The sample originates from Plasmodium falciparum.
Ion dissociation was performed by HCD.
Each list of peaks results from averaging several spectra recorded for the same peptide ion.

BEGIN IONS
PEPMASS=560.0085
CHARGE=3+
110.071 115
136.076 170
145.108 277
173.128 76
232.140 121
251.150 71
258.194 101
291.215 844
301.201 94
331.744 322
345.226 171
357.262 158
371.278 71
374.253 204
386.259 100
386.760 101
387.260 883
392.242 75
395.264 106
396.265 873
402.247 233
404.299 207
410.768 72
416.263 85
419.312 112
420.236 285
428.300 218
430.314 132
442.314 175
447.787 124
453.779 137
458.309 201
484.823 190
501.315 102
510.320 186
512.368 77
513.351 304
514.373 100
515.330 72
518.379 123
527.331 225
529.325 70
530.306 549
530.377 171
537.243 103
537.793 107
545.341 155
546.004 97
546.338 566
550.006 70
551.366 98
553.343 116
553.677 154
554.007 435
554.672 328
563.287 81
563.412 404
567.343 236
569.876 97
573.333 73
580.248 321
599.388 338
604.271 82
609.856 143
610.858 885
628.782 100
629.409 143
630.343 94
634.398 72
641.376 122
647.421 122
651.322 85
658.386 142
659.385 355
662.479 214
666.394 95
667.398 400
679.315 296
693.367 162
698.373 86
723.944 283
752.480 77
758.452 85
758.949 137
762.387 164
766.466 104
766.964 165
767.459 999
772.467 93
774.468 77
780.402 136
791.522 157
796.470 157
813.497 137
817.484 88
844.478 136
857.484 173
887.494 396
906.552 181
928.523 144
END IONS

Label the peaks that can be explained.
{"291.215": "y1", "563.412": "y2", "662.479": "y3", "331.744": "y3^2", "791.522": "y4", "396.265": "y4^2", "906.552": "y5", "453.779": "y5^2", "510.320": "y6^2", "567.343": "y7^2", "610.858": "y8^2", "667.398": "y9^2", "723.944": "y10^2", "232.140": "b1", "345.226": "b2", "458.309": "b3", "545.341": "b4", "659.385": "b5", "772.467": "b6", "887.494": "b7", "387.260": "y4-H2O^2", "501.315": "y6-H2O^2", "527.331": "b4-H2O", "641.376": "b5-H2O", "430.314": "a3", "554.007": "precursor-H2O^3", "145.108": "tag ion"}

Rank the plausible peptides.
1. [iTRAQ4plex]-SLLSNLDEVK[iTRAQ4plex]K[iTRAQ4plex]: 99%